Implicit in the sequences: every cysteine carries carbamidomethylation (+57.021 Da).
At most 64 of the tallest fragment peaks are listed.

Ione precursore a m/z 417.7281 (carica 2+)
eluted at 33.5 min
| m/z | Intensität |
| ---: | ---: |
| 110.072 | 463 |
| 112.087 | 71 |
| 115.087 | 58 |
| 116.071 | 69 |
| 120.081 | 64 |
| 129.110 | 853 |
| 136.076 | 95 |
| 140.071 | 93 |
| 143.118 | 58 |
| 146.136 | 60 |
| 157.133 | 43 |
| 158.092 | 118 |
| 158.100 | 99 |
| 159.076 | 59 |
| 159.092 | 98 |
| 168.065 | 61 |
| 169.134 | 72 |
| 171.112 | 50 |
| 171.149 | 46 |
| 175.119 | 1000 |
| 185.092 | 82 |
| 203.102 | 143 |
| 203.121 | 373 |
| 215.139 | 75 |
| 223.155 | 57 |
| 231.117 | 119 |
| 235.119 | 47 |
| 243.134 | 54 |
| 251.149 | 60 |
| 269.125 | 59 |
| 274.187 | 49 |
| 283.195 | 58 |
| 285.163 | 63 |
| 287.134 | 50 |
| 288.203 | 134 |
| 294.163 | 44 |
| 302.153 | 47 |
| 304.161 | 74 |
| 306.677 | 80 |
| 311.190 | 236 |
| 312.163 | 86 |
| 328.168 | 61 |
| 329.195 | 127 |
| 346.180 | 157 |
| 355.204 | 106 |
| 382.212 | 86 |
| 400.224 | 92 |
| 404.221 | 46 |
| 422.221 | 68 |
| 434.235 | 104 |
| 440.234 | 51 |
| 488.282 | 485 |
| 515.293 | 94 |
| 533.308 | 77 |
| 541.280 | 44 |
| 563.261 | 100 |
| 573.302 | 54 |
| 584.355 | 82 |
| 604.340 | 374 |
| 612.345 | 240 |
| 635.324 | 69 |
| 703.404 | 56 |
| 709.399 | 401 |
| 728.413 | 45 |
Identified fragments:
mz,ion
175.119,y1+
434.235,y4+
533.308,y5+
604.340,y6+
703.404,y7+
231.117,b2+
302.153,b3+
573.302,b6+
158.092,y1-NH3+
515.293,y5-H2O+
294.163,y6-NH3++
203.121,a2+
112.087,imm R-NH3
Candidate: MVAVATSR
ID confidence: 99%
Formula: C34H63N11O11S
Mass error: -1.5 ppm
Intensity explained: 30%
Cleavages seen: 6 of 7
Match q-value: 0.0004
Taxon: Homo sapiens
Specificity: one end was not made by the enzyme
Residues the ladder does not order: A5-T6

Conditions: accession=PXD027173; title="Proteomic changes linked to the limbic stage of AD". Sample from Homo sapiens. Conditions of this sample: material: brain tissue, entorhinal cortex; clinical group: Alzheimer's disease (Braak stage III-IV); extract: NAS-d3 chemical acetylation, unenriched peptides (global proteome and acetylome). The peptides come from proteins digested with trypsin. How were the spectra acquired? On Q Exactive HF, using HCD.